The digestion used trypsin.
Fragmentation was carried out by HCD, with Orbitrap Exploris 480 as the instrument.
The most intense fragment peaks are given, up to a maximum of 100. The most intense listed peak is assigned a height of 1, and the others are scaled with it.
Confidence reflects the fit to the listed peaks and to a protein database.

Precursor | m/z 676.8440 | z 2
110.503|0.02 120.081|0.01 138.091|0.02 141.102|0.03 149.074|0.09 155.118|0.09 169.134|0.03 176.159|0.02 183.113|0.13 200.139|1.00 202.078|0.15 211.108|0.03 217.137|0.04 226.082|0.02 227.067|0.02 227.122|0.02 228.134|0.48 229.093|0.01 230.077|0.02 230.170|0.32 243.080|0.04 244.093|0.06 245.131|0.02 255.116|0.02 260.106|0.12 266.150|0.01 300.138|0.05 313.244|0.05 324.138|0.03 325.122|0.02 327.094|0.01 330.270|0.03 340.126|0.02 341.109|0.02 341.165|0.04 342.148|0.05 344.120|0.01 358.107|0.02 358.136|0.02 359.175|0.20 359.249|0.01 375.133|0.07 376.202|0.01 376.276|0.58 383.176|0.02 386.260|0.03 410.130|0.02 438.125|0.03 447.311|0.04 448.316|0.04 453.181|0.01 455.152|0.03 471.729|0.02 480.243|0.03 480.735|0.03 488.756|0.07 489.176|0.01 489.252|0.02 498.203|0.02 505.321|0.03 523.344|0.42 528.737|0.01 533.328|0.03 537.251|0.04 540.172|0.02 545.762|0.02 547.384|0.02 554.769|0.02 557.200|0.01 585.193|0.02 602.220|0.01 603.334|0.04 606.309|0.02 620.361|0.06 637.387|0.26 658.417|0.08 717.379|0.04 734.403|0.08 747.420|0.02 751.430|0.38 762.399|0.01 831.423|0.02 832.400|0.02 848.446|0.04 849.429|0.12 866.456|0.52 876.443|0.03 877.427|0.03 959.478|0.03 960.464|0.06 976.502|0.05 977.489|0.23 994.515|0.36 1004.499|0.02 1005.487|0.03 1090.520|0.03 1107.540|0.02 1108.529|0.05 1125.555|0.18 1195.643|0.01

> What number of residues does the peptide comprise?
Number of residues: 9.

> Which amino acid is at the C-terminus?
Residue: lysine (K).

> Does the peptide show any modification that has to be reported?
The answer is yes: a TMT 6/10/11-plex tag on K9.

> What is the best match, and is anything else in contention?
  NLMQDNNFK(+229.16) | 99%

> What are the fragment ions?
Imm-F: 120.08
a(2): 200.14
b(2)-NH3: 211.11
int LM-CO: 217.14
b(2): 228.13
int NN: 229.09
int DN: 230.08
intact tag: 230.17
int QD: 244.09
int LM: 245.13
int MQ: 260.11
b(3)-H2O: 341.17
b(3)-NH3: 342.15
int DNN: 344.12
int QDN: 358.14
b(3): 359.18
y(1)-NH3: 359.25
int MQD: 375.13
y(1): 376.28
y(6)-H2O^2: 488.76
int MQDN: 489.18
y(6)-NH3^2: 489.25
y(2): 523.34
y(7)-NH3^2: 554.77
y(3)-NH3: 620.36
y(3): 637.39
y(4)-NH3: 734.40
y(4): 751.43
y(5)-H2O: 848.45
y(5)-NH3: 849.43
y(5): 866.46
y(6)-H2O: 976.50
y(6)-NH3: 977.49
y(6): 994.52
y(7)-H2O: 1107.54
y(7)-NH3: 1108.53
y(7): 1125.56

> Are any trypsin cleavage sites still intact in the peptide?
None present.